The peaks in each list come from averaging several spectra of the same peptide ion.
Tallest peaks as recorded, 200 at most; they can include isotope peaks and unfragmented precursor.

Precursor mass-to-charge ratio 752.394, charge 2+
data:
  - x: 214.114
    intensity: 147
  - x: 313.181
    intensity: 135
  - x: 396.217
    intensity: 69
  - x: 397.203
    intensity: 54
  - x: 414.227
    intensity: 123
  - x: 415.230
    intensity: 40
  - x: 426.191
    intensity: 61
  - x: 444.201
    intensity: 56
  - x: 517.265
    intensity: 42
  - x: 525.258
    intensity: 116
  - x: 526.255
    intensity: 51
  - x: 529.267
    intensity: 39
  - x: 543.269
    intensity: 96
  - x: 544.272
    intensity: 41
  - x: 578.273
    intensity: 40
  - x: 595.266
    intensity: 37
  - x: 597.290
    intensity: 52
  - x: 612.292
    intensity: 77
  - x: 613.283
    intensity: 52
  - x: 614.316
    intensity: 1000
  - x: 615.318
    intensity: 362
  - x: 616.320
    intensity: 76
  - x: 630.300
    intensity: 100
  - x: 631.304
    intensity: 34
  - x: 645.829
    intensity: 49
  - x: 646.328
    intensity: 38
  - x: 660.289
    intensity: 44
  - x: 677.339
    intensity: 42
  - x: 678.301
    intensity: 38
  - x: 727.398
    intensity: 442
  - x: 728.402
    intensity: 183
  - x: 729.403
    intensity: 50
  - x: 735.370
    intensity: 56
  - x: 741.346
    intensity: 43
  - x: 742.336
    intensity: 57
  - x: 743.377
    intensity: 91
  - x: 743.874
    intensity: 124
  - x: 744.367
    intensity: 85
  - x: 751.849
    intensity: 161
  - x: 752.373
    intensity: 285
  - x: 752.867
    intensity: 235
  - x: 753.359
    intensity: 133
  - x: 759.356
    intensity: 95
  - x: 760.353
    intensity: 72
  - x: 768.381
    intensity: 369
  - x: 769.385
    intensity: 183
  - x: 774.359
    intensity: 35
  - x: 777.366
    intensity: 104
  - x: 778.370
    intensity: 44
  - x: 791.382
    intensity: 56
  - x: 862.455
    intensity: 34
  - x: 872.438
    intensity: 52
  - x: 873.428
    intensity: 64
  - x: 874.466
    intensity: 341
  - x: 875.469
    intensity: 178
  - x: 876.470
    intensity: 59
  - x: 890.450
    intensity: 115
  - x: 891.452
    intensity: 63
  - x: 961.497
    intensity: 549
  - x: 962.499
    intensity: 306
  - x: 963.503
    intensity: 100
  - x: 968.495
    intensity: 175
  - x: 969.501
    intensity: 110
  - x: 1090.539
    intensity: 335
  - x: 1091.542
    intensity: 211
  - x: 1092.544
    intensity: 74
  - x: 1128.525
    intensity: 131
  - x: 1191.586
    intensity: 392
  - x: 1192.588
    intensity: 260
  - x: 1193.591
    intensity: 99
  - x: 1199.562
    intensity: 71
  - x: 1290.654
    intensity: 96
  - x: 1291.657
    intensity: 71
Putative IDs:
1) VNVTESFLPNIDR 99%
PTMs: none; Formula: C66H106N18O22; Calculated monoisotopic mass: 1502.7729 Da; Intensity explained: 82%; Order taken from the database: V1-N2, N10-R13
Explained peaks:
214.114 b2
313.181 b3
396.217 b4-H2O
397.203 b4-NH3
414.227 b4
415.230 b4 iso1
444.201 int(NVTE)
517.265 y4
525.258 b5-H2O
526.255 b5-H2O iso1
543.269 b5
544.272 b5 iso1
597.290 y5-NH3
612.292 b6-H2O
614.316 y5
615.318 y5 iso1
616.320 y5 iso2
630.300 b6
631.304 b6 iso1
645.829 y11++
646.328 y11++ iso1
727.398 y6
728.402 y6 iso1
729.403 y6 iso2
743.377 prec-H2O++
743.874 prec-NH3++
744.367 prec-NH3++ iso1
752.373 prec++
752.867 prec++ iso1
753.359 prec++ iso2
759.356 b7-H2O
760.353 b7-H2O iso1
777.366 b7
778.370 b7 iso1
862.455 a8
872.438 b8-H2O
873.428 b8-NH3
874.466 y7
875.469 y7 iso1
876.470 y7 iso2
890.450 b8
891.452 b8 iso1
961.497 y8
962.499 y8 iso1
963.503 y8 iso2
1090.539 y9
1091.542 y9 iso1
1092.544 y9 iso2
1191.586 y10
1192.588 y10 iso1
1193.591 y10 iso2
1290.654 y11
1291.657 y11 iso1

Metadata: The analysed material came from Zea mays. Precursor fragmentation: CID.